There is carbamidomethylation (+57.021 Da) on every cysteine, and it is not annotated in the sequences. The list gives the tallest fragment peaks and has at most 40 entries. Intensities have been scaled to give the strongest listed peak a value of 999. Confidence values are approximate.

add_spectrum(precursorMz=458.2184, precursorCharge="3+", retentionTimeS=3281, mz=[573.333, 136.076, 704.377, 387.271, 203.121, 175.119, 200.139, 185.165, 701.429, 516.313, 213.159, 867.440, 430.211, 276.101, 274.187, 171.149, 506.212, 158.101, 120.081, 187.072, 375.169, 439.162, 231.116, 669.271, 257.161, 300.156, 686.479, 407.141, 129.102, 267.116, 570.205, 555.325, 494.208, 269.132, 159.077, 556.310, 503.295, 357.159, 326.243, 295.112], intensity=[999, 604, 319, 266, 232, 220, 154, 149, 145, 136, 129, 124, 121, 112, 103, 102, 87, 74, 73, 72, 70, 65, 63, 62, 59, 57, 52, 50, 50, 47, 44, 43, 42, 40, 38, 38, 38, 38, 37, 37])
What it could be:
* MVSGMYMGELVR: 99%
Mods: none
Formula: C58H97N15O17S3
Calculated monoisotopic mass: 1371.6349 Da
Precursor error: -1.1 ppm
Intensity explained: 80%
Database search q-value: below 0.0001
Protein: Hexokinase-1 (Hk1, P17710)
Residues: 352-363
Organism: Mus musculus
Measured neutral mass: 1371.633 Da
Order taken from the database: M1-V2, S3-G4
Marked peaks: 136.076 (imm. Y), 159.077 (internal GE-CO), 175.119 (y(1)), 185.165 (internal LV-CO), 187.072 (internal GE), 203.121 (a(2)), 213.159 (internal LV), 231.116 (b(2)), 257.161 (y(2)-NH3), 267.116 (internal MY-CO), 274.187 (y(2)), 276.101 (internal SGM), 295.112 (internal MY), 300.156 (internal GEL), 357.159 (b(4)-H2O), 375.169 (b(4)), 387.271 (y(3)), 439.162 (internal SGMY), 506.212 (b(5)), 516.313 (y(4)), 555.325 (y(5)-H2O), 556.310 (y(5)-NH3), 573.333 (y(5)), 669.271 (b(6)), 704.377 (y(6)), 867.440 (y(7))

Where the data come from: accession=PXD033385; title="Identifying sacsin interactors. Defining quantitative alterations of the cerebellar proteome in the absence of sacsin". The study covers Homo sapiens and Mus musculus. Experimental condition: strain: C57BL/6; material: cerebellum; genotype: Sacs knockout; extract: whole tissue lysate (8 M urea); method: Orbitrap Exploris 480. Enzyme: trypsin. Fragmentation was carried out by HCD.